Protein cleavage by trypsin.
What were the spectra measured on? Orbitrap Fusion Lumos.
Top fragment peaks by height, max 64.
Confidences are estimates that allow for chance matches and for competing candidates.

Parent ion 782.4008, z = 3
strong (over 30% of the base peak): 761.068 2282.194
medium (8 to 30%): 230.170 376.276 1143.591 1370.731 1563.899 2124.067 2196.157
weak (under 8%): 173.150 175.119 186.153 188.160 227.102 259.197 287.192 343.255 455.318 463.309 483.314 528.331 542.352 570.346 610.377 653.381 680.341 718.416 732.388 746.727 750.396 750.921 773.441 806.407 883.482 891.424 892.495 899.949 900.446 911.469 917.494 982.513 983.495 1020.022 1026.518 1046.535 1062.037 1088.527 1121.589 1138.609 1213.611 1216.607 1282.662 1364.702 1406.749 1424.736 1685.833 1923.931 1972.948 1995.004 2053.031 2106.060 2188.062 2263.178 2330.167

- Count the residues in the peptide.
  Residue count: 17.

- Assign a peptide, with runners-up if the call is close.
  * [+229.1629]-GPVSM[+15.9949]EEARPEGSYFSK[+229.1629] (confident, 99%)

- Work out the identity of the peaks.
  376.28 -> y1; 463.31 -> y2; 610.38 -> y3; 773.44 -> y4; 917.49 -> y6; 1046.54 -> y7; 1143.59 -> y8; 1370.73 -> y10; 750.40 -> y11(2+); 287.19 -> b1; 483.31 -> b3; 570.35 -> b4; 1282.66 -> y9-NH3; 1995.00 -> y16-CH4SO; 653.38 -> b5-CH4SO; 911.47 -> b7-CH4SO; 982.51 -> b8-CH4SO; 1138.61 -> b9-CH4SO; 1364.70 -> b11-CH4SO; 259.20 -> a1; 455.32 -> a3; 542.35 -> a4; 761.07 -> p-CH4SO(3+); 230.17 -> intact tag